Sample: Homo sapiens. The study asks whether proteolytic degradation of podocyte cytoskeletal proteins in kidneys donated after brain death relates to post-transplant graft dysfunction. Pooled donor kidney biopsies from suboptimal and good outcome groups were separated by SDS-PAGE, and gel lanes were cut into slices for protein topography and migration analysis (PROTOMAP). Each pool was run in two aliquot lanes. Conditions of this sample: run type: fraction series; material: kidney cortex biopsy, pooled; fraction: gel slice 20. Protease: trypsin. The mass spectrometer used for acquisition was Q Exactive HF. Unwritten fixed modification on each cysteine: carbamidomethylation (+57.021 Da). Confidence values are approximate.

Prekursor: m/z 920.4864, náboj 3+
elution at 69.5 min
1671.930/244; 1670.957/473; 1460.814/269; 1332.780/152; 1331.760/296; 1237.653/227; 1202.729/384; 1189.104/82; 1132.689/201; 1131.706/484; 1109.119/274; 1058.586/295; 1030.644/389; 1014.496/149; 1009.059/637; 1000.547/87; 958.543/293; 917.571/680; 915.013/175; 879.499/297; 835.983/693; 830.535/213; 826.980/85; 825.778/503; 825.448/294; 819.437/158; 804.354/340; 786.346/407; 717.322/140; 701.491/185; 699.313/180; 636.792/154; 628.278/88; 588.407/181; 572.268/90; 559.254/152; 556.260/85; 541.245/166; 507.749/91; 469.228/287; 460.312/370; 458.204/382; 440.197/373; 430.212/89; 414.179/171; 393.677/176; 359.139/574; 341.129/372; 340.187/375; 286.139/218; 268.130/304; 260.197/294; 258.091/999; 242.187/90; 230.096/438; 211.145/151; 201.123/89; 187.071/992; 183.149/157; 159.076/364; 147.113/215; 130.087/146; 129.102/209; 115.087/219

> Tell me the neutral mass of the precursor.
M = (m/z − 1.00728) × 3 = 2758.437 Da.

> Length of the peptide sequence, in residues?
It has 26 residues.

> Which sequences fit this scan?
GEVPCTVTSASPLEEATLSELKTVLK
Posterior probability: 0.99

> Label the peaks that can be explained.
y1-18 = 129.102 | y1-17 = 130.087 | y1 = 147.113 | a2 = 159.076 | int(PL-28) = 183.149 | b2 = 187.071 | int(TV) = 201.123 | int(PL) = 211.145 | int(PC-28) = 230.096 | y2-18 = 242.187 | int(PC) = 258.091 | y2 = 260.197 | b3-18 = 268.130 | b3 = 286.139 | int(PLE) = 340.187 | int(PCT-18) = 341.129 | int(PCT) = 359.139 | int(VPCT) = 458.204 | y4 = 460.312 | int(PLEE) = 469.228 | int(PCTVT) = 559.254 | y5 = 588.407 | y6 = 701.491 | y15-18^2+ = 826.980 | y7 = 830.535 | y15^2+ = 835.983 | y16^2+ = 879.499 | y17^2+ = 915.013 | y8 = 917.571 | y18^2+ = 958.543 | y19-17^2+ = 1000.547 | y19^2+ = 1009.059 | y9 = 1030.644 | y20^2+ = 1058.586 | y21^2+ = 1109.119 | y10 = 1131.706 | y11 = 1202.729 | y23^2+ = 1237.653 | y12 = 1331.760 | y13 = 1460.814 | y15 = 1670.957

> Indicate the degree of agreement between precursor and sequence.
Theoretical m/z 920.4843; mass error +2.3 ppm.

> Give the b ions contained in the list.
b2 and b3.

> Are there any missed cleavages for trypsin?
1; cleavage was missed after K22.

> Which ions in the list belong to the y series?
y1, y2, y4, y5, y6, y7, y8, y9, y10, y11, y12, y13, y15, y16, y17, y18, y19, y20, y21 and y23.